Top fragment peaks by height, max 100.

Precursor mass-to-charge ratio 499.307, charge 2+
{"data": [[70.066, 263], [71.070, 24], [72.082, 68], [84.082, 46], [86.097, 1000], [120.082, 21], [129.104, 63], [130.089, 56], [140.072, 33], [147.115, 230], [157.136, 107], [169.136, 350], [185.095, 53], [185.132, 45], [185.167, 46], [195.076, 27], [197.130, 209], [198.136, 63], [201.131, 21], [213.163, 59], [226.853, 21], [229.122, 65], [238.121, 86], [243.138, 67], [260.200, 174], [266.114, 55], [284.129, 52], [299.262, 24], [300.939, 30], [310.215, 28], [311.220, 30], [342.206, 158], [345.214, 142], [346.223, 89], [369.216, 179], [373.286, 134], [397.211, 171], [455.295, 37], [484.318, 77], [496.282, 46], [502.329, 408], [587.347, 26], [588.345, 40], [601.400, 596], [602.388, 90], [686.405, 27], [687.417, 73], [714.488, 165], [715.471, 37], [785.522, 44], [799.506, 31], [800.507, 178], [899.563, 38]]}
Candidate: Q[Ammonia-loss]TALVELLK (confidence 75%)
Neutral mass: 996.599 Da
Peak annotations: [(86.097, "imm(L/I)"), (601.400, "y5"), (502.329, "y4"), (147.115, "y1"), (369.216, "a4"), (260.200, "y2"), (397.211, "b4"), (714.488, "y6"), (342.206, "internal LVE"), (373.286, "y3"), (157.136, "internal AL-CO"), (484.318, "y4-H2O"), (72.082, "imm(V)"), (243.138, "internal EL"), (229.122, "internal VE"), (129.104, "y1-H2O"), (213.163, "internal LV"), (130.089, "y1-NH3"), (266.114, "b3-H2O"), (185.095, "a2"), (284.129, "b3"), (84.082, "imm(K-NH3)"), (185.167, "internal LV-CO"), (496.282, "b5"), (185.132, "internal AL"), (785.522, "y7"), (455.295, "internal LVEL")]

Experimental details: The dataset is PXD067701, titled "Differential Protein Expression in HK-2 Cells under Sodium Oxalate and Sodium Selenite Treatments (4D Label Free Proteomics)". The origin of the sample is Homo sapiens. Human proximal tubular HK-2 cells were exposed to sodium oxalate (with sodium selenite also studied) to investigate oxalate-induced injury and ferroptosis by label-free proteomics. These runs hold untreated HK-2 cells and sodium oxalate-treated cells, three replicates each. Recorded for this sample: strain: HK-2; material: cells; treatment: sodium oxalate. The peptides come from proteins digested with trypsin. Peptides were fragmented with HCD and the spectra were recorded on Q Exactive.